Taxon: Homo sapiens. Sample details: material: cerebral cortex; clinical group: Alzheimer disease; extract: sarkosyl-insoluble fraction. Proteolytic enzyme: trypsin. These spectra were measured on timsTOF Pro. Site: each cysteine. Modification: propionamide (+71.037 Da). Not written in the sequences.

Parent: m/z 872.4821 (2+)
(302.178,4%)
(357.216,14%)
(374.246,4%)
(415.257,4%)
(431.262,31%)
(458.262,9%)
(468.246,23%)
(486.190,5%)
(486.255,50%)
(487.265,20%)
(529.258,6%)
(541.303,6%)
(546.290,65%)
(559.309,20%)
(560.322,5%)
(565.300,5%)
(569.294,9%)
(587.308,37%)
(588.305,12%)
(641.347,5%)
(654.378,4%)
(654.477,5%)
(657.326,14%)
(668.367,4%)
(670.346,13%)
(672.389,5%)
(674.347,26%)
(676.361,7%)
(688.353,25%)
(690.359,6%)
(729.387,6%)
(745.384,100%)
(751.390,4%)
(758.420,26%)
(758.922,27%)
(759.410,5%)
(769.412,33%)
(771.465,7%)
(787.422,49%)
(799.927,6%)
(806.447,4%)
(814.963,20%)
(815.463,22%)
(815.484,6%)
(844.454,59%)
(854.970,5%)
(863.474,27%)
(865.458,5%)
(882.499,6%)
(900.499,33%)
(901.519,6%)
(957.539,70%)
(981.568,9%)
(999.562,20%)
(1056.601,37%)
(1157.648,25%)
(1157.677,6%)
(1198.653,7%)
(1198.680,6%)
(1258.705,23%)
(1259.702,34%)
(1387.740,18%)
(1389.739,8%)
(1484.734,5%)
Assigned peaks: y3 +NIK 374.246, y4 +G 431.262, y5 +N[+0.9840] 546.290, y6 +Q 674.347, y7 +A 745.384, y8 +V 844.454, y9 +L 957.539, y10 +V 1056.601, y11 +T 1157.648, y12 +T 1258.705, y13 +E 1387.740, y14(2+) +K 758.420, y15(2+) +L 814.963, b3 +DLK 357.216, b4 +E 486.255, b5 +T 587.308, b6 +T 688.353, b7 +V 787.422, b8 +L 900.499, b9 +V 999.562, b11 +AQ 1198.680, b14 +N[+0.9840]GN 1484.734, y5-NH3 529.258, y6-NH3 657.326, y15-NH3(2+) 806.447, b4-H2O 468.246, b5-H2O 569.294, b6-H2O 670.346, b7-H2O 769.412, b8-H2O 882.499, b9-H2O 981.568, a4 458.262, a5 559.309, prec-H2O(2+) 863.474, int(TTVL) 415.257, y14(2+) iso1 758.922, y15(2+) iso1 815.463, y12 iso1 1259.702
Ranked matches:
- DLKETTVLVAQN[+0.9840]GNIK: very strong
Modified residues: deamidation on N12
Elemental formula: C75H130N20O27
Calculated monoisotopic mass: 1742.9414 Da
Bonds covered: 14 of 15
Source protein: Versican core protein (VCAN, P13611)
Position in protein: 77-92
Protein's organism: Homo sapiens
Order taken from the database: I15-K16